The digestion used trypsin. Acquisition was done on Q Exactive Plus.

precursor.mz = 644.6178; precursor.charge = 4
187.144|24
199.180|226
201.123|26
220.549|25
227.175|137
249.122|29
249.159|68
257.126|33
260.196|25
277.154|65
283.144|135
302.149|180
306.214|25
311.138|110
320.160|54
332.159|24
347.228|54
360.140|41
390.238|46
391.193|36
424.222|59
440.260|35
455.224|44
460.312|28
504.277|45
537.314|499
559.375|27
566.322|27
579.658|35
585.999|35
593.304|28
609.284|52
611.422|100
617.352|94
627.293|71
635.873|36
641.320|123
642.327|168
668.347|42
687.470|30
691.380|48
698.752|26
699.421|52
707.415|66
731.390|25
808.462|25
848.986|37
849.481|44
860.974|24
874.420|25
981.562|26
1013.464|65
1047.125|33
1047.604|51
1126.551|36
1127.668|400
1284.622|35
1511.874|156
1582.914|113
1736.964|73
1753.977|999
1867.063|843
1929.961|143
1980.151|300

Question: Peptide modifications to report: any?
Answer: No, there is none to report.

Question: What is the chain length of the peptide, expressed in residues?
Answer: Length: 24 residues.

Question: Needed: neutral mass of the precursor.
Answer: Mass (neutral) 2574.442 Da, computed as (m/z − 1.00728) × 4.

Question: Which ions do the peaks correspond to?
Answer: 199.180 = internal LL-CO | 201.123 = internal IS | 227.175 = internal LL | 249.122 = internal TF | 249.159 = internal YL-CO | 257.126 = internal ANA | 260.196 = y2 | 277.154 = internal YL | 283.144 = internal FY-CO | 302.149 = b3-H2O | 311.138 = internal FY | 320.160 = b3 | 347.228 = y3 | 390.238 = internal YLL | 424.222 = internal FYL | 460.312 = y4 | 559.375 = y5 | 566.322 = y16^3 | 687.470 = y6 | 691.380 = b6-H2O | 699.421 = y13^2 | 848.986 = y16^2 | 849.481 = y16^2 M+1 | 981.562 = y19-H2O^2 | 1047.125 = y20^2 | 1127.668 = y10 | 1511.874 = y14 | 1582.914 = y15 | 1736.964 = y17-NH3 | 1753.977 = y17 | 1867.063 = y18 | 1980.151 = y19

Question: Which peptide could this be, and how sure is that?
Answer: ATFYLLIGNANAAKPDLDKVISLK
How sure: 99%

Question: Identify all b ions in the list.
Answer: b3.

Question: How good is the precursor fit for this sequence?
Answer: Calculation gives m/z 644.6178, hence an error of 0.0 ppm.

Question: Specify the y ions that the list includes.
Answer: y2, y3, y4, y5, y6, y10, y13, y14, y15, y16, y17, y18, y19 and y20.